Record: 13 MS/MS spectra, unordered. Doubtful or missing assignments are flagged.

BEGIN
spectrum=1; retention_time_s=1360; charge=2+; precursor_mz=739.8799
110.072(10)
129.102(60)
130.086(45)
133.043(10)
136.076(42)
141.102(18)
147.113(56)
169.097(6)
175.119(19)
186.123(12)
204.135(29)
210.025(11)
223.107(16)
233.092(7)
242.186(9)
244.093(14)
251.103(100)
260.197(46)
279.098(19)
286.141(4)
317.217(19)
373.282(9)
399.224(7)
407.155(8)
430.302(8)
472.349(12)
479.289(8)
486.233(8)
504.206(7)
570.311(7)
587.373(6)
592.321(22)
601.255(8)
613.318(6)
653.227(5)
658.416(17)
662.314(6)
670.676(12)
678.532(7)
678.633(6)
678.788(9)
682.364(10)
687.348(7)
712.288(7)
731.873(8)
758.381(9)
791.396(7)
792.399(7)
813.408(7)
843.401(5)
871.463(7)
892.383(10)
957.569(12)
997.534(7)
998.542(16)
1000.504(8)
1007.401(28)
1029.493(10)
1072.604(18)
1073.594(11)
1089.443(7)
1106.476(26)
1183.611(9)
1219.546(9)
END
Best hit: DYQDNK[+57.0215]ADVILK
Estimated probability: 0.75
Measured neutral mass: 1477.745 Da
Labelled peaks:
- 147.113: y1
- 260.197: y2
- 373.282: y3
- 472.349: y4
- 587.373: y5
- 658.416: y6
- 957.569: y8
- 479.289: y8(2+)
- 1072.604: y9
- 682.364: y11(2+)
- 279.098: b2
- 407.155: b3
- 892.383: b7
- 1007.401: b8
- 504.206: b8(2+)
- 1106.476: b9
- 1219.546: b10
- 129.102: y1-H2O
- 130.086: y1-NH3
- 242.186: y2-H2O
- 1183.611: y10-NH3
- 592.321: y10-NH3(2+)
- 1089.443: b9-NH3
- 251.103: a2
- 244.093: internal-QD
- 286.141: internal-ADV
- 399.224: internal-ADVI
- 486.233: internal-DNK[+57.0215]A
- 136.076: Imm-Y

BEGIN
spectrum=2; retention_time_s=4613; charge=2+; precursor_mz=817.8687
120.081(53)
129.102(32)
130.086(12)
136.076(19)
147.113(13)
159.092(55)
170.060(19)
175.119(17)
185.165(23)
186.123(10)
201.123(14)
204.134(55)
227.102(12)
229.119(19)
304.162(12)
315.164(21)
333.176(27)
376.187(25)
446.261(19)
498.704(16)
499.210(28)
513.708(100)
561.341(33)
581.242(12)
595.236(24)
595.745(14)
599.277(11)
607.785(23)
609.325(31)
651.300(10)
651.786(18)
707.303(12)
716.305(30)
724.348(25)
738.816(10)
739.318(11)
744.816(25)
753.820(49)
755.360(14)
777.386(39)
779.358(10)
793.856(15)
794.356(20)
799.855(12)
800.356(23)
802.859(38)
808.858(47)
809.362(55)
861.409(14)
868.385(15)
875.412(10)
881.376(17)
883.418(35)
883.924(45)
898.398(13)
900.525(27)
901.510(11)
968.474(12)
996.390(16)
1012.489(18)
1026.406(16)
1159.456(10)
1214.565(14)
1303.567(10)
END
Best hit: SGFS[+79.9663]PELIDYLEGK
Estimated probability: 0.80
Also possible: S[+79.9663]GFSPELIDYLEGK [0.05]
The doubt is over which residue is modified.
Protein: General transcription factor 3C polypeptide 3 (GTF3C3, Q9Y5Q9); Measured neutral mass: 1633.723 Da
Labelled peaks for the first candidate:
- 147.113: y1
- 204.134: y2
- 333.176: y3
- 446.261: y4
- 609.325: y5
- 724.348: y6
- 129.102: y1-H2O
- 130.086: y1-NH3
- 186.123: y2-H2O
- 315.164: y3-H2O
- 808.858: precursor-H2O(2+)
- 809.362: precursor-NH3(2+)
- 120.081: Imm-F
- 136.076: Imm-Y

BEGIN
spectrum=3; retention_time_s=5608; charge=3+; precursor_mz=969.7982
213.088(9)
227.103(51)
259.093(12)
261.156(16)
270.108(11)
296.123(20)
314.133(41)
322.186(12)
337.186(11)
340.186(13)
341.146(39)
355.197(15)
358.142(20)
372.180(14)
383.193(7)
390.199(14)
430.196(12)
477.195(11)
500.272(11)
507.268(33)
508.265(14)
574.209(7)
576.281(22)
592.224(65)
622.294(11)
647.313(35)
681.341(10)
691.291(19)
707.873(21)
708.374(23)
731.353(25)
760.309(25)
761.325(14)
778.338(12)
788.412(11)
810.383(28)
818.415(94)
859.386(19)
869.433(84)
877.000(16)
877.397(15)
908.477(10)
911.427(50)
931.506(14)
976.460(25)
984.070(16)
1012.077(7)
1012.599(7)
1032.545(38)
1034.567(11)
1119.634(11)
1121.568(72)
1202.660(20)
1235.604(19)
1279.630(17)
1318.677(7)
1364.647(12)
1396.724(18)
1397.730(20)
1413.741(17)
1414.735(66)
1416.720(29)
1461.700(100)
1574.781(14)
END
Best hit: C[+39.9949]LTPTDYDVSVVLPENPITYAWEGGK
Estimated probability: 0.40
Measured neutral mass: 2906.373 Da
Labelled peaks:
- 261.156: y3
- 390.199: y4
- 576.281: y5
- 647.313: y6
- 810.383: y7
- 911.427: y8
- 1121.568: y10
- 1235.604: y11
- 1364.647: y12
- 1461.700: y13
- 731.353: y13(2+)
- 1574.781: y14
- 358.142: b3
- 296.123: internal-PTD-H2O
- 314.133: internal-PTD
- 340.186: internal-LPE
- 341.146: internal-PEN
- 477.195: internal-PTDY
- 592.224: internal-PTDYD
- 691.291: internal-PTDYDV

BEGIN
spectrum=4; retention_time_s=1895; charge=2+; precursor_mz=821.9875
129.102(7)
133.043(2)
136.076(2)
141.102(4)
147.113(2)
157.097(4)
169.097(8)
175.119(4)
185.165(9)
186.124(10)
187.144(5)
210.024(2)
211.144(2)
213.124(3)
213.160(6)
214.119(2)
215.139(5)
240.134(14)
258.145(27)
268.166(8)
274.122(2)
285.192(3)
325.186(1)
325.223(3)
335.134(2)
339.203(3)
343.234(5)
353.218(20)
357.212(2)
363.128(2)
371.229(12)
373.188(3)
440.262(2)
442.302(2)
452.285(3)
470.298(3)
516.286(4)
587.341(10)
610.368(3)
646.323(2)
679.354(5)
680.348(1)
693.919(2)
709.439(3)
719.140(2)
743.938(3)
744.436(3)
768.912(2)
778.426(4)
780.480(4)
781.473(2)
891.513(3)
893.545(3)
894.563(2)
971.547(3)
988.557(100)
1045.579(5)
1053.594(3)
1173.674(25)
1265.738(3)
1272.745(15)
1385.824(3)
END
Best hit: GVTIVK[+57.0215]PIVYGNVAR
Estimated probability: 0.75
Measured neutral mass: 1641.960 Da
Labelled peaks:
- 175.119: y1
- 516.286: y5
- 679.354: y6
- 778.426: y7
- 891.513: y8
- 988.557: y9
- 1173.674: y10
- 587.341: y10(2+)
- 1272.745: y11
- 1385.824: y12
- 743.938: y13(2+)
- 157.097: b2
- 258.145: b3
- 371.229: b4
- 470.298: b5
- 240.134: b3-H2O
- 353.218: b4-H2O
- 452.285: b5-H2O
- 129.102: a2
- 343.234: a4
- 442.302: a5
- 185.165: internal-IV-CO
- 186.124: internal-NV-CO
- 187.144: internal-TI-CO
- 211.144: internal-PI
- 213.160: internal-IV
- 214.119: internal-NV
- 215.139: internal-TI
- 285.192: internal-VK[+57.0215]
- 335.134: internal-YGN
- 136.076: Imm-Y
- 744.436: y13(2+) isotope

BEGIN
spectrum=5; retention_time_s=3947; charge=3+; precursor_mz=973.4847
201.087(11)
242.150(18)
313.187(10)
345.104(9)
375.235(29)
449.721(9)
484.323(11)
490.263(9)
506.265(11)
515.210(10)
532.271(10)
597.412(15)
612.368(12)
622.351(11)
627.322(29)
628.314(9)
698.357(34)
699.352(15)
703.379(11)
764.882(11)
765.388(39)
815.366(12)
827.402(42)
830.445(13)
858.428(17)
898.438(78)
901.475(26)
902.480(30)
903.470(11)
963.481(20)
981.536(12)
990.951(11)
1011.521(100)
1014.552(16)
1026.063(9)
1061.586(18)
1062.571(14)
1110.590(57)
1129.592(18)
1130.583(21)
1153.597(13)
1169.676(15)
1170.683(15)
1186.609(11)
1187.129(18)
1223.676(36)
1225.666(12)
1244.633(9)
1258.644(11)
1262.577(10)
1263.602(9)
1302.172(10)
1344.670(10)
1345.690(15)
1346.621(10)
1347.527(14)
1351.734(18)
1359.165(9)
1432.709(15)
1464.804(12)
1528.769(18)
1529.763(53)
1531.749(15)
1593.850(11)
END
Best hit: AEDNDSYASEIKELQLVLAEAHDSLR isolated at M+2
Estimated probability: 0.90
Also possible: AEDN[+0.9840]DSYASEIKELQLVLAEAHDSLR isolated at M+1 [0.05]
Deamidation and a 13C precursor both add about 1 Da.
Protein: Microtubule cross-linking factor 2 (MTCL2, O94964); Measured neutral mass: 2917.432 Da (M+2 peak)
Labelled peaks for the first candidate:
- 375.235: y3
- 490.263: y4
- 627.322: y5
- 698.357: y6
- 827.402: y7
- 898.438: y8
- 449.721: y8(2+)
- 1011.521: y9
- 506.265: y9(2+)
- 1110.590: y10
- 1223.676: y11
- 1351.734: y12
- 1593.850: y14
- 1026.063: y18(2+)
- 1061.586: y19(2+)
- 201.087: b2
- 242.150: internal-LQ
- 345.104: internal-DND

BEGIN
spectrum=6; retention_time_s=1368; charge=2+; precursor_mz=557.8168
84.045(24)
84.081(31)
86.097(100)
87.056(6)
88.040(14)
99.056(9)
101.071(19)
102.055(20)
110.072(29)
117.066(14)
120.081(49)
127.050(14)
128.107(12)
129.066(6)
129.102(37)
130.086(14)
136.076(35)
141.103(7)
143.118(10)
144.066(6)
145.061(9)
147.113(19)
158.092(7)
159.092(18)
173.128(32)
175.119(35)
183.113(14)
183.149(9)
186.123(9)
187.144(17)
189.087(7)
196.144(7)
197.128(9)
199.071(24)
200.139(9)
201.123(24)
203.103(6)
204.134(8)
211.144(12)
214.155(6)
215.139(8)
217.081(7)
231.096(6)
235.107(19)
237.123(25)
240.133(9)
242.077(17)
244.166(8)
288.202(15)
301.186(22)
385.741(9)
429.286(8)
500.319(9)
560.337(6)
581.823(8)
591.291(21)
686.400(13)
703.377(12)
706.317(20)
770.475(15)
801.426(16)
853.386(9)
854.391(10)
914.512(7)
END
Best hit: VTLDWAK[+57.0215]PK
Estimated probability: 0.70
Measured neutral mass: 1113.619 Da
Labelled peaks:
- 147.113: y1
- 244.166: y2
- 429.286: y3
- 500.319: y4
- 686.400: y5
- 801.426: y6
- 914.512: y7
- 201.123: b2
- 129.102: y1-H2O
- 130.086: y1-NH3
- 183.113: b2-H2O
- 173.128: a2
- 84.081: Imm-K-NH3
- 86.097: Imm-L/I
- 88.040: Imm-D
- 159.092: Imm-W

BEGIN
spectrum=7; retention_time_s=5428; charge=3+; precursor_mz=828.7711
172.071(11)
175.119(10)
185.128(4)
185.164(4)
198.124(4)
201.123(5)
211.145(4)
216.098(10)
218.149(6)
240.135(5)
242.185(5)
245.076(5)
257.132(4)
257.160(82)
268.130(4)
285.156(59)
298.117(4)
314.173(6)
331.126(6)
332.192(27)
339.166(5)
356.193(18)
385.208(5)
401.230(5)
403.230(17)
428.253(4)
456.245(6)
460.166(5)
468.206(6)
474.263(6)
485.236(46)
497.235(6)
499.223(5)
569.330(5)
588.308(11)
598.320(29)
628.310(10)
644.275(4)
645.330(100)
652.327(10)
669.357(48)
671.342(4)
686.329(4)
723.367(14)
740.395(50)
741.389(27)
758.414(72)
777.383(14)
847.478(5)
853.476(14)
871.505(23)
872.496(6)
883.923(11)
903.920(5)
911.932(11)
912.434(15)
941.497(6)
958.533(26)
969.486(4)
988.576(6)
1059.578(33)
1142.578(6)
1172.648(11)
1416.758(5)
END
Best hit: [+57.0215]-NIAELAALSQDELTSILGNAANAK
Estimated probability: 0.85
Protein: DNA repair endonuclease XPF (ERCC4, Q92889); Measured neutral mass: 2483.291 Da
Labelled peaks:
- 218.149: y2
- 332.192: y3
- 403.230: y4
- 474.263: y5
- 588.308: y6
- 645.330: y7
- 758.414: y8
- 871.505: y9
- 958.533: y10
- 1059.578: y11
- 1172.648: y12
- 172.071: b1
- 285.156: b2
- 356.193: b3
- 485.236: b4
- 598.320: b5
- 669.357: b6
- 740.395: b7
- 853.476: b8
- 201.123: y2-NH3
- 628.310: y7-NH3
- 741.389: y8-NH3
- 941.497: y10-NH3
- 268.130: b2-NH3
- 339.166: b3-NH3
- 468.206: b4-NH3
- 652.327: b6-NH3
- 723.367: b7-NH3
- 257.160: a2
- 185.128: internal-IA
- 216.098: internal-SQ
- 245.076: internal-DE
- 314.173: internal-IAE
- 331.126: internal-SQD
- 385.208: internal-AELA
- 460.166: internal-SQDE

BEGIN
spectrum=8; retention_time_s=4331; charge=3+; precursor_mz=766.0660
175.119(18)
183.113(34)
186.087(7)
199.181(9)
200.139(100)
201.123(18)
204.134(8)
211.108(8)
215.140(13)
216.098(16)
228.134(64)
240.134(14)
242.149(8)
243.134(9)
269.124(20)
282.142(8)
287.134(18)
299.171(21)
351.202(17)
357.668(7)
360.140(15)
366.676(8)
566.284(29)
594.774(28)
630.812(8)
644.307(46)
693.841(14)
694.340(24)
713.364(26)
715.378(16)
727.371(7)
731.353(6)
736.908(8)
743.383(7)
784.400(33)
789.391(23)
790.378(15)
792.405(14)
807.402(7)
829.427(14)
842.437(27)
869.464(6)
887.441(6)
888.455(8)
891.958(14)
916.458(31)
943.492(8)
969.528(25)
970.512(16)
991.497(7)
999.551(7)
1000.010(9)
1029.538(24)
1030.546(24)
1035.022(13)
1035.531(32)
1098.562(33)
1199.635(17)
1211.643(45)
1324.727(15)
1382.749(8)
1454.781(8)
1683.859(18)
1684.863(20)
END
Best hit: NLANTVTEEILEK[+57.0215]AFSQFGK
Estimated probability: 0.85
Protein: Heterogeneous nuclear ribonucleoprotein Q (SYNCRIP, O60506); Measured neutral mass: 2295.176 Da
Labelled peaks:
- 204.134: y2
- 351.202: y3
- 240.134: y4(2+)
- 566.284: y5
- 713.364: y6
- 784.400: y7
- 969.528: y8
- 1098.562: y9
- 1211.643: y10
- 1324.727: y11
- 1683.859: y14
- 842.437: y14(2+)
- 891.958: y15(2+)
- 1035.022: y18(2+)
- 228.134: b2
- 299.171: b3
- 792.405: b14(2+)
- 211.108: b2-NH3
- 282.142: b3-NH3
- 200.139: a2
- 183.113: internal-TV-H2O
- 186.087: internal-AN
- 201.123: internal-TV
- 215.140: internal-EI-CO
- 216.098: internal-NT
- 243.134: internal-EI
- 269.124: internal-ANT-H2O
- 287.134: internal-ANT
- 360.140: internal-TEE
- 1035.531: y18(2+) isotope
- 1684.863: y14 isotope

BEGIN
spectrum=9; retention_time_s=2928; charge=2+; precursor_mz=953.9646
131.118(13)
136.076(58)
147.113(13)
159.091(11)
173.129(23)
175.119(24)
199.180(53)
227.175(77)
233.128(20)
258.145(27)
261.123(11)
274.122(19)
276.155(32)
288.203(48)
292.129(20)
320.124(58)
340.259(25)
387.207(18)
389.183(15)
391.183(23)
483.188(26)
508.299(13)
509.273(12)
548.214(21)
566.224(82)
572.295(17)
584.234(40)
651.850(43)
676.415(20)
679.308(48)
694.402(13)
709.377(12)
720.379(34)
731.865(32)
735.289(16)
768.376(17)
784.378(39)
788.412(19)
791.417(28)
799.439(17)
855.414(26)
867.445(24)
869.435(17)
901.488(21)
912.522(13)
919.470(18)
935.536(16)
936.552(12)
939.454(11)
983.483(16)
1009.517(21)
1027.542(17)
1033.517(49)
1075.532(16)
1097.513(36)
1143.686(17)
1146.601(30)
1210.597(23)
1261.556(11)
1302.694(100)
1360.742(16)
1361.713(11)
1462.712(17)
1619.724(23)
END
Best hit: [+27.9949]-QYYTLLNQAPDM[+15.9949]LHR
Estimated probability: 0.85
Protein: Ras GTPase-activating protein-binding protein 1 (G3BP1, Q13283); Measured neutral mass: 1905.915 Da
Labelled peaks:
- 175.119: y1
- 572.295: y4
- 784.378: y6
- 855.414: y7
- 1097.513: y9
- 1210.597: y10
- 320.124: b2
- 483.188: b3
- 584.234: b4
- 508.299: y4-CH4SO
- 720.379: y6-CH4SO
- 791.417: y7-CH4SO
- 919.470: y8-CH4SO
- 1033.517: y9-CH4SO
- 1146.601: y10-CH4SO
- 1360.742: y12-CH4SO
- 566.224: b4-H2O
- 679.308: b5-H2O
- 292.129: a2
- 136.076: Imm-Y

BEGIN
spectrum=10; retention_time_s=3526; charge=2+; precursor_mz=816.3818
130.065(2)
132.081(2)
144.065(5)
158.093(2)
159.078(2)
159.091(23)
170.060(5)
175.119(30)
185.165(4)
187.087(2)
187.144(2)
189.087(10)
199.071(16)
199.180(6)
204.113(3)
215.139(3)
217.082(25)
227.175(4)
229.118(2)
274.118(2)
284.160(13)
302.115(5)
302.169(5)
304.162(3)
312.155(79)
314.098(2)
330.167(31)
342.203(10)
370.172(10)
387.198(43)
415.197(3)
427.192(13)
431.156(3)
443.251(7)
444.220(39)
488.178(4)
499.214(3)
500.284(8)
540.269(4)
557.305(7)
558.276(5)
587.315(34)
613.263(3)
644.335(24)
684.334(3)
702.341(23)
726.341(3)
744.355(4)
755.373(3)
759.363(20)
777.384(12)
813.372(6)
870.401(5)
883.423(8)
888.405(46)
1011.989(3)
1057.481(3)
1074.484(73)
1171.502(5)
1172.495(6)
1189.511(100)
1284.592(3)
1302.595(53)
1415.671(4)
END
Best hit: DTILDWE[+57.0215]DSLPDR
Estimated probability: 0.55
Also possible: DTILDWED[+57.0215]SLPDR [0.10]; DTILDWEDSLPD[+57.0215]R [0.10]
The doubt is over which residue is modified.
Measured neutral mass: 1630.749 Da
Labelled peaks for the first candidate:
- 175.119: y1
- 387.198: y3
- 500.284: y4
- 587.315: y5
- 702.341: y6
- 888.405: y7
- 1074.484: y8
- 1189.511: y9
- 1302.595: y10
- 1415.671: y11
- 217.082: b2
- 330.167: b3
- 443.251: b4
- 558.276: b5
- 744.355: b6
- 158.093: y1-NH3
- 370.172: y3-NH3
- 684.334: y6-H2O
- 870.401: y7-H2O
- 1171.502: y9-H2O
- 1172.495: y9-NH3
- 1284.592: y10-H2O
- 199.071: b2-H2O
- 312.155: b3-H2O
- 540.269: b5-H2O
- 726.341: b6-H2O
- 189.087: a2
- 302.169: a3
- 187.144: internal-TI-CO
- 199.180: internal-IL-CO
- 215.139: internal-TI
- 227.175: internal-IL
- 229.118: internal-LD
- 274.118: internal-DW-CO
- 302.115: internal-DW
- 342.203: internal-ILD
- 415.197: internal-LDW
- 488.178: internal-DWE[+57.0215]
- 159.091: Imm-W

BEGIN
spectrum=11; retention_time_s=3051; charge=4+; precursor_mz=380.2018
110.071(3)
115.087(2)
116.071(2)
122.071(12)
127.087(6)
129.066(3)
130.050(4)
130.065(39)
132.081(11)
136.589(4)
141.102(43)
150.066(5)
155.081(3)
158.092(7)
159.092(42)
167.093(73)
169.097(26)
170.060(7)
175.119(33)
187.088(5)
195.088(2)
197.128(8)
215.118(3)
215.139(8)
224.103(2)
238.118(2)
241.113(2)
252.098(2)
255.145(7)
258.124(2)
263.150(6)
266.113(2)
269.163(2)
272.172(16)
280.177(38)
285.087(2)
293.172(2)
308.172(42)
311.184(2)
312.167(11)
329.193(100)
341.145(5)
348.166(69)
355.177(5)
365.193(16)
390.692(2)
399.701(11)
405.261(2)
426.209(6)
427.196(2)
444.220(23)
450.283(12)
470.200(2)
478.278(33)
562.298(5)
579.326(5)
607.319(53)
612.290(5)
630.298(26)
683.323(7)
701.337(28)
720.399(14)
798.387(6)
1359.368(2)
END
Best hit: [+57.0215]-HLGLEIPAWDGPR
Estimated probability: 0.60
Also possible: H[+57.0215]LGLEIPAWDGPR [0.30]
The doubt is over which residue is modified.
Protein: NAD-dependent protein deacylase sirtuin-6 (SIRT6, Q8N6T7); Measured neutral mass: 1516.778 Da
Labelled peaks for the first candidate:
- 175.119: y1
- 272.172: y2
- 136.589: y2(2+)
- 329.193: y3
- 444.220: y4
- 630.298: y5
- 701.337: y6
- 798.387: y7
- 399.701: y7(2+)
- 195.088: b1
- 308.172: b2
- 365.193: b3
- 478.278: b4
- 607.319: b5
- 720.399: b6
- 158.092: y1-NH3
- 255.145: y2-NH3
- 311.184: y3-H2O
- 312.167: y3-NH3
- 426.209: y4-H2O
- 427.196: y4-NH3
- 612.290: y5-H2O
- 683.323: y6-H2O
- 390.692: y7-H2O(2+)
- 167.093: a1
- 280.177: a2
- 450.283: a4
- 579.326: a5
- 127.087: internal-GP-CO
- 141.102: internal-PA-CO
- 155.081: internal-GP
- 169.097: internal-PA
- 258.124: internal-AW
- 355.177: internal-PAW
- 470.200: internal-PAWD
- 110.071: Imm-H
- 159.092: Imm-W

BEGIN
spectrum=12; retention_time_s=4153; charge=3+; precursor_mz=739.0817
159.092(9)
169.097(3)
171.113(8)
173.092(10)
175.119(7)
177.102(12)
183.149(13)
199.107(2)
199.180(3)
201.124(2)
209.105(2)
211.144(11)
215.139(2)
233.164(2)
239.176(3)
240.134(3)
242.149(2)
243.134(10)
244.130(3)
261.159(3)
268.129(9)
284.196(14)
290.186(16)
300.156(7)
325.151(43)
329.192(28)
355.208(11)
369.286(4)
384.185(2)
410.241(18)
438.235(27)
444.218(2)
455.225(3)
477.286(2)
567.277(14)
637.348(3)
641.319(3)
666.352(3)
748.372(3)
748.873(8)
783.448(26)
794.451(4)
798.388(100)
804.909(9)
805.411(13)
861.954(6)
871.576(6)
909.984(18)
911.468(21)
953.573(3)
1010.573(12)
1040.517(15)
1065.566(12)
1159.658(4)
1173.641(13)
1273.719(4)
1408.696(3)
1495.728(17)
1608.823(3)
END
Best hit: LGLIPLISDDIVD[+57.0215]KLQYSR
Estimated probability: 0.70
Measured neutral mass: 2214.223 Da
Labelled peaks:
- 175.119: y1
- 666.352: y5
- 794.451: y6
- 1065.566: y8
- 1408.696: y11
- 1495.728: y12
- 748.372: y12(2+)
- 1608.823: y13
- 804.909: y13(2+)
- 909.984: y15(2+)
- 171.113: b2
- 284.196: b3
- 805.411: y13(2+) isotope

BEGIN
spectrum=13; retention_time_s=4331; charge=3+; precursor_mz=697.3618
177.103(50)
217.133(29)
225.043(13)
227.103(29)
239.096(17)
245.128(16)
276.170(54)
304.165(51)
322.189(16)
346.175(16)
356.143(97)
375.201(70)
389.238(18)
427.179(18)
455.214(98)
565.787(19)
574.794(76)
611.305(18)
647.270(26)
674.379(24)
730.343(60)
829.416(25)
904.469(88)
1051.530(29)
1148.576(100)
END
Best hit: [+57.0215]-FVAPEEVLPFTEGDILEK
Estimated probability: 0.75
Measured neutral mass: 2089.064 Da
Labelled peaks:
- 389.238: y3
- 674.379: y6
- 904.469: y8
- 1051.530: y9
- 1148.576: y10
- 574.794: y10(2+)
- 304.165: b2
- 375.201: b3
- 730.343: b6
- 829.416: b7
- 565.787: y10-H2O(2+)
- 177.103: a1
- 276.170: a2
- 217.133: internal-PF-CO
- 227.103: internal-PE
- 245.128: internal-PF
- 346.175: internal-PFT
- 356.143: internal-PEE
- 427.179: internal-APEE
- 455.214: internal-PEEV
- 647.270: internal-PFTEGD

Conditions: The analysed material came from Homo sapiens. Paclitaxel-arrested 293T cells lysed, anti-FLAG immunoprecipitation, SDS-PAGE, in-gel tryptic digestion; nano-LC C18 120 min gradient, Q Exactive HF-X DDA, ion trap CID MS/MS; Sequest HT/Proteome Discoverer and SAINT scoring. Sample conditions: strain: HEK293T; material: cells; treatment: paclitaxel (mitotic arrest); time: mitosis; medium: DMEM with 10% fetal bovine serum; extract: anti-FLAG immunoprecipitation, in-gel digest. The sample was digested using trypsin. Dissociation method: HCD.